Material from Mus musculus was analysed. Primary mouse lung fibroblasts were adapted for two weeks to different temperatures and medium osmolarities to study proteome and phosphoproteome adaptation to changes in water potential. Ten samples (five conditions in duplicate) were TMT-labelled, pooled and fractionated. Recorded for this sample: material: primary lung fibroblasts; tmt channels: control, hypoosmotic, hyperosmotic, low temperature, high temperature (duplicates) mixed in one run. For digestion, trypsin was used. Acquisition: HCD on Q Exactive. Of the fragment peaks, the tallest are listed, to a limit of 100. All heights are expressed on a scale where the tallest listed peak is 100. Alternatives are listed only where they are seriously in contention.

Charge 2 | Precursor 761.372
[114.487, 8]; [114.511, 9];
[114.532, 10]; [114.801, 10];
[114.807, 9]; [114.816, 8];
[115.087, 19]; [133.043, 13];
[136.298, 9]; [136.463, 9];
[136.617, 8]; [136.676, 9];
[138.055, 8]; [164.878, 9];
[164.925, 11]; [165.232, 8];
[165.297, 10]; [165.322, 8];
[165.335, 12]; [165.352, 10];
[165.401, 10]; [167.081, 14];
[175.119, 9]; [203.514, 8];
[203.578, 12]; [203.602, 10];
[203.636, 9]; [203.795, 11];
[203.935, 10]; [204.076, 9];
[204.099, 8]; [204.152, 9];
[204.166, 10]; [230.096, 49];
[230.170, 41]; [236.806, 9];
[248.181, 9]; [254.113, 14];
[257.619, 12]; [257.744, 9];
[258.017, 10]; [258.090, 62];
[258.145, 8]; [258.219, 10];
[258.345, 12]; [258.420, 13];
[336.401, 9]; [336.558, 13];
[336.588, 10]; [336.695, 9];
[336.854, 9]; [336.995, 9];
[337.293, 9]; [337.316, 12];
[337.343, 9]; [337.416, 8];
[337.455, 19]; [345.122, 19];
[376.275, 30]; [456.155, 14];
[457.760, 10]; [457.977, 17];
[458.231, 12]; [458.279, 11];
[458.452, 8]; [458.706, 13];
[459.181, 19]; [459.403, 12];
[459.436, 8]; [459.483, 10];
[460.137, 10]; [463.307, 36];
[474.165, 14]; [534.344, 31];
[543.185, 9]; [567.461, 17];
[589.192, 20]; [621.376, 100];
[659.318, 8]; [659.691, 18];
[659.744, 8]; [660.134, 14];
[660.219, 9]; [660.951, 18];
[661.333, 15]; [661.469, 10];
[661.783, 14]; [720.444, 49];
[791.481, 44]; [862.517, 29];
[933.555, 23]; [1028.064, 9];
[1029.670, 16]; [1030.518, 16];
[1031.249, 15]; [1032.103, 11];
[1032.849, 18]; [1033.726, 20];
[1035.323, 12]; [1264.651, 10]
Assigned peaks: y1 = 376.28 | y2 = 463.31 | y3 = 534.34 | y4 = 621.38 | y5 = 720.44 | y6 = 791.48 | y7 = 862.52 | y8 = 933.56 | y11 = 1264.65 | b2 = 258.09 | b3 = 345.12 | b4 = 474.17 | b5 = 589.19 | y8-H2O 2+ = 458.28 | b4-H2O = 456.16 | a2 = 230.10 | int. AVS = 258.15 | Imm-C(cam) = 133.04 | whole tag = 230.17
Call: PC(+57.02)SEDAAAVSASK(+229.16)
Posterior probability: 0.99
Modified residues: carbamidomethylation on C2 and a TMT 6/10/11-plex tag on K13; Molecular formula: C59[13C]4H105N16[15N]O24S; Monoisotopic mass: 1520.7344 Da; Share of listed intensity explained: 40%; Bond coverage: 11 of 12; Protein: Deoxyuridine 5'-triphosphate nucleotidohydrolase (Dut, Q9CQ43); Organism: Mus musculus; Precursor neutral mass: 1520.729 Da